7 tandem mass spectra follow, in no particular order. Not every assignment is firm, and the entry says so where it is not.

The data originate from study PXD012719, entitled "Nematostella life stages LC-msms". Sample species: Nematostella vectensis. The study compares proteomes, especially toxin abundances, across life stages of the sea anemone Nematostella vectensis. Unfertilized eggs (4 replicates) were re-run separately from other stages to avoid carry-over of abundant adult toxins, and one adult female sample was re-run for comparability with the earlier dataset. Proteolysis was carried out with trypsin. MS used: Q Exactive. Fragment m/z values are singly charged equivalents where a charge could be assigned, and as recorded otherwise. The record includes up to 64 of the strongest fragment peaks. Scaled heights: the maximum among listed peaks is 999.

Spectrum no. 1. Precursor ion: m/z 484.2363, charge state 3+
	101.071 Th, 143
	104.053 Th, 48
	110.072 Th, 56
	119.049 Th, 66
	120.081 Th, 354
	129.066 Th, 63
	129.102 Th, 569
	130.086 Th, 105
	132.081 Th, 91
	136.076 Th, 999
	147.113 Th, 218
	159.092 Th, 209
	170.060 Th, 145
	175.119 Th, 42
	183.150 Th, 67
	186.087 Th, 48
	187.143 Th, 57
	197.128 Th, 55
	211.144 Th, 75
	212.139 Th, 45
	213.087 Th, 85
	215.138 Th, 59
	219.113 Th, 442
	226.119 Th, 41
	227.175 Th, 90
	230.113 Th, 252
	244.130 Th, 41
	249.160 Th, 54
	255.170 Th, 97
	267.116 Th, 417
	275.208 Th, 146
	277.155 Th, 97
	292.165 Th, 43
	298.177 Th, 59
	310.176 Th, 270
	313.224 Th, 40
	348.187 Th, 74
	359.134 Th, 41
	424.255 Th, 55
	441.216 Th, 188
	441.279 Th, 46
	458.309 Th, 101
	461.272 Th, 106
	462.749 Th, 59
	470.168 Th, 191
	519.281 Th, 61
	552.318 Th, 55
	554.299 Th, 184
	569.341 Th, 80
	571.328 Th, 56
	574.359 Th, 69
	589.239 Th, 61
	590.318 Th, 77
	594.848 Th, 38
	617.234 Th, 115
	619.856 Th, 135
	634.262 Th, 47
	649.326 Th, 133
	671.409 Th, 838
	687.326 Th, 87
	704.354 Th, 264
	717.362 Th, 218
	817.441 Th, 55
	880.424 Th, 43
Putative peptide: WGDQFINAEDKK
Reliability: firm
Other contenders: nothing close
Peak annotations: y(1)-H2O (129.10); F immonium (120.08); y(6) (704.35); y(1) (147.11); W immonium (159.09); b(4)-NH3 (470.17); y(2) (275.21); Q immonium (101.07); b(5)-NH3 (617.23); y(1)-NH3 (130.09); y(6)-NH3 (687.33); y(5) (590.32); y(4) (519.28); y(7) (817.44); b(5) (634.26); b(3) (359.13)

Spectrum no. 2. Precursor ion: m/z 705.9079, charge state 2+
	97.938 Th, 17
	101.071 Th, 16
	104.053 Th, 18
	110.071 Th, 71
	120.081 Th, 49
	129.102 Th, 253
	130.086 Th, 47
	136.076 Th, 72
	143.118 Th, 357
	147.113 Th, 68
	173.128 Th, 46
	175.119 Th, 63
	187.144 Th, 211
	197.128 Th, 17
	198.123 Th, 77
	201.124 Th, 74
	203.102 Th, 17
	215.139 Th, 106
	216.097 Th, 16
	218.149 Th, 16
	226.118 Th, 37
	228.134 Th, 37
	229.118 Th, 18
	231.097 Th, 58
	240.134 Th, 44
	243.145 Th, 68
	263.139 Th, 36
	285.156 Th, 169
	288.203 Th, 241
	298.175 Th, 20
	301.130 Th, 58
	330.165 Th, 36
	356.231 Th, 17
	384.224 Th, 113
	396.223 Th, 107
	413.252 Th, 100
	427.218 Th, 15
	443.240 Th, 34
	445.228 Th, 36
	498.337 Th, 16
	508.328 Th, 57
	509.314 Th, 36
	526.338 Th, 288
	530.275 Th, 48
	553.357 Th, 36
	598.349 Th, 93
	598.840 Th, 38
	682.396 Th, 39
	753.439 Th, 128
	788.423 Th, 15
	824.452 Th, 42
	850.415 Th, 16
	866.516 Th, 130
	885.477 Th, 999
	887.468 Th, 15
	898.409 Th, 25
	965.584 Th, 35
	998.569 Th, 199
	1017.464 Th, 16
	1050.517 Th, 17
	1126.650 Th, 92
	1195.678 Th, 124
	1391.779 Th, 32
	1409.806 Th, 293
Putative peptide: TITEVIAEHIRK picked at isotope +1
Reliability: firm
Other contenders: nothing close
Peak annotations: prec (1409.81); y(1)-H2O (129.10); a(2) (187.14); y(7) (866.52); y(6) (753.44); y(10) (1195.68); b(2) (215.14); y(10)++ (598.35); H immonium (110.07); y(1) (147.11); y(1)-NH3 (130.09); y(5) (682.40); internal-TEV (330.17); b(4) (445.23); y(4) (553.36); y(8) (965.58); b(3)-H2O (298.18); b(2)-H2O (197.13); b(4)-H2O (427.22)

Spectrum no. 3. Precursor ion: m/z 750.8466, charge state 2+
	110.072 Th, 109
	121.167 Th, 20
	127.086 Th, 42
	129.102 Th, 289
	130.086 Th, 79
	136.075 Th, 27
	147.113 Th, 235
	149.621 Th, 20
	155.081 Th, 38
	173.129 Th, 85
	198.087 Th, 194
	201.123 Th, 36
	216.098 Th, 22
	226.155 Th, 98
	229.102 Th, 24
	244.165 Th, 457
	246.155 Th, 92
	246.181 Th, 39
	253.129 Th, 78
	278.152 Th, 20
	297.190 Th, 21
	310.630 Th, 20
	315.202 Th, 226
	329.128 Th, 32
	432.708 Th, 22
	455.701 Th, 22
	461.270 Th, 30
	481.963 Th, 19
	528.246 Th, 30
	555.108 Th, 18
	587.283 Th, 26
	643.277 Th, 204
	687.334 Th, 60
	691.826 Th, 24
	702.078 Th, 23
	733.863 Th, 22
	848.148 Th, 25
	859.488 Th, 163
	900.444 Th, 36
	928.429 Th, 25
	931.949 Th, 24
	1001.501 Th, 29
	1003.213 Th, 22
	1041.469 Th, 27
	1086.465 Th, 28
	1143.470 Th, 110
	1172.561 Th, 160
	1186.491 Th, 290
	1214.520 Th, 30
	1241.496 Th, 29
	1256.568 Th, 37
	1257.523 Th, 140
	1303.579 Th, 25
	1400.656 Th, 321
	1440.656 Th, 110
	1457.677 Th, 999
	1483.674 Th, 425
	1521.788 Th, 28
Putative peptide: (carb)-GPMGNTGRP(ox)GSDAPK
Reliability: tentative
Other contenders: nothing close
Peak annotations: y(2) (244.17); y(14) (1400.66); b(12) (1186.49); y(1)-H2O (129.10); y(1) (147.11); y(3) (315.20); b(2) (198.09); y(12) (1172.56); b(13) (1257.52); y(2)-H2O (226.16); y(1)-NH3 (130.09); y(7) (687.33); y(9) (900.44); b(3) (329.13); y(10) (1001.50); y(14)-H2O++ (691.83); y(3)-H2O (297.19)

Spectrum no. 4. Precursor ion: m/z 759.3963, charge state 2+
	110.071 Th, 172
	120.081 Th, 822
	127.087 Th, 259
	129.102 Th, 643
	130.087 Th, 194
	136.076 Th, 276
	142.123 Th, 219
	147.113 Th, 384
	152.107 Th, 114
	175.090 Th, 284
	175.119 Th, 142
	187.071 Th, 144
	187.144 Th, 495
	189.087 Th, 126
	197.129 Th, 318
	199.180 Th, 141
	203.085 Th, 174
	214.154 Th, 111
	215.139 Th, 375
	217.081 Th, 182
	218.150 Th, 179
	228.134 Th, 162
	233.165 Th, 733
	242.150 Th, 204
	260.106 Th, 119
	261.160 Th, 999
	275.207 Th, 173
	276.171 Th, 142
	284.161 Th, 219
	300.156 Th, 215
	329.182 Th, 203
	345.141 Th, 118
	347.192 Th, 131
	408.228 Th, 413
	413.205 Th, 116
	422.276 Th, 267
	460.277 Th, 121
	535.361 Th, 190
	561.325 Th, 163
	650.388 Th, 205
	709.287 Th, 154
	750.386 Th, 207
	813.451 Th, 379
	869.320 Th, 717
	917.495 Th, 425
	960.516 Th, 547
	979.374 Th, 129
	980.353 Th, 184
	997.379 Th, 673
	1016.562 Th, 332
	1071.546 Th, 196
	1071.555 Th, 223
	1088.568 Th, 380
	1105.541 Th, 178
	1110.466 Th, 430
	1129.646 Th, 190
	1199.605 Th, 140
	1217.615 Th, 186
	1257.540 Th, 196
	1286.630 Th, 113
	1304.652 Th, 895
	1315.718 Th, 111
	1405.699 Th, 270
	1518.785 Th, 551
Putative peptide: AMGELVEQVTIEAK
Reliability: firm
Other contenders: nothing close
Peak annotations: y(1)-H2O (129.10); y(8) (917.50); y(1) (147.11); y(9) (1016.56); a(2) (175.09); prec-H2O++ (750.39); y(3)-H2O (329.18); y(1)-NH3 (130.09); y(10) (1129.65); y(2) (218.15); b(2) (203.09); y(5) (561.33); y(3) (347.19); y(4) (460.28); b(3) (260.11); y(12) (1315.72)

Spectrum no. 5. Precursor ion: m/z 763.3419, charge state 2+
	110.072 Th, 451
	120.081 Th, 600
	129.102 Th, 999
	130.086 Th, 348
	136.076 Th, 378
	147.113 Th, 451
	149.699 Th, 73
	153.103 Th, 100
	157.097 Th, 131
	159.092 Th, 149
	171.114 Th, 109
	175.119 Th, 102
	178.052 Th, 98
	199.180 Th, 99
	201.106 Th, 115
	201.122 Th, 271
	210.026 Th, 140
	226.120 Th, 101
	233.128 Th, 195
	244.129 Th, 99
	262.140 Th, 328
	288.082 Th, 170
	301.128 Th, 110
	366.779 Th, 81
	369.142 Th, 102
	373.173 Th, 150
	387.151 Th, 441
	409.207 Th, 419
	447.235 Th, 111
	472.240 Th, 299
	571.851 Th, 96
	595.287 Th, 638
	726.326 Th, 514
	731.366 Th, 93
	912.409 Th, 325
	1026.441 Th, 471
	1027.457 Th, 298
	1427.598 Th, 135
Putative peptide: VGDDINWMWFDK
Reliability: firm
Other contenders: nothing close
Peak annotations: a(2) (129.10); y(4) (595.29); F immonium (120.08); y(5) (726.33); y(7) (1026.44); y(1) (147.11); b(4) (387.15); y(3) (409.21); y(1)-NH3 (130.09); y(2) (262.14); y(6) (912.41); internal-GDD (288.08); W immonium (159.09); b(2) (157.10); internal-NW (301.13); b(4)-H2O (369.14); a(3) (244.13)

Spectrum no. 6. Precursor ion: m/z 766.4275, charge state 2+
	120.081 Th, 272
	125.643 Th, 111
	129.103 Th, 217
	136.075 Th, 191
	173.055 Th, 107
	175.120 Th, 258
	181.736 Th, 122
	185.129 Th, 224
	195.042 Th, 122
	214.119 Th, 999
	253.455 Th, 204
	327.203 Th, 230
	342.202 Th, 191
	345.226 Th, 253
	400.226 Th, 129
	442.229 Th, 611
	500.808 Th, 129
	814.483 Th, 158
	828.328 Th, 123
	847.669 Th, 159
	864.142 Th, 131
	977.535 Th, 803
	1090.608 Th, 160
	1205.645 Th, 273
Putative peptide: (carb)-GLLDIYQDLLGLR
Reliability: good
Other contenders: nothing close
Peak annotations: b(2) (214.12); y(8) (977.54); b(4) (442.23); y(10) (1205.65); y(1) (175.12); y(3) (345.23); b(3) (327.20); internal-LLD (342.20); Y immonium (136.08); y(9) (1090.61); y(7) (814.48)

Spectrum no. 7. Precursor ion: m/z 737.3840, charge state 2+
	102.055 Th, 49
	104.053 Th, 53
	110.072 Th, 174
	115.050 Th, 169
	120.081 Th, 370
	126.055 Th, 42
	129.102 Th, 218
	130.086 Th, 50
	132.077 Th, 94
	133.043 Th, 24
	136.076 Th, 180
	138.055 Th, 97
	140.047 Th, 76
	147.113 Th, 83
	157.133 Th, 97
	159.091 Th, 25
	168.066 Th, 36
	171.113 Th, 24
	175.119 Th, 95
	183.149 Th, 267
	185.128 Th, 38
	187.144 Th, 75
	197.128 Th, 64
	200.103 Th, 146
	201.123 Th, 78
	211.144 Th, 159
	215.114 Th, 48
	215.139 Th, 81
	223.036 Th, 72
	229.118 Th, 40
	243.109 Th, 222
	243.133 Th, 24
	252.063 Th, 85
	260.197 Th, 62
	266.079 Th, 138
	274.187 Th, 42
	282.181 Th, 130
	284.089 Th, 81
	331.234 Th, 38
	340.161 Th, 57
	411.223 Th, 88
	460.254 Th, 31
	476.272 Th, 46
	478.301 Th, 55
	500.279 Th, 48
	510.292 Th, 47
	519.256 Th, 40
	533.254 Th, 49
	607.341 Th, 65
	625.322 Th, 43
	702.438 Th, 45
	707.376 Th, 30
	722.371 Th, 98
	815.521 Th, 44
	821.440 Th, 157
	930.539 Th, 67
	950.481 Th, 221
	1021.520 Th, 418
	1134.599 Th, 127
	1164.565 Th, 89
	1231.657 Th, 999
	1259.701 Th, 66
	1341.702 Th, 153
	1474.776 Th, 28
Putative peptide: (carb)-AQPLAEVDEFALK
Reliability: good
Other contenders: nothing close
Peak annotations: y(11) (1231.66); y(9) (1021.52); F immonium (120.08); internal-PL-CO (183.15); b(2) (243.11); y(8) (950.48); y(1)-H2O (129.10); b(1) (115.05); internal-PL (211.14); y(7) (821.44); y(12)-H2O (1341.70); internal-PLA (282.18); y(10) (1134.60); y(6) (722.37); internal-LA-CO (157.13); y(7)++ (411.22); y(1) (147.11); internal-EV-CO (201.12); y(5) (607.34); y(2) (260.20); b(3) (340.16); y(4) (478.30); y(1)-NH3 (130.09); E immonium (102.06); a(2) (215.11); internal-PLAEV (510.29); internal-PLAEVD (625.32); internal-EV (229.12); y(3) (331.23); internal-LA (185.13)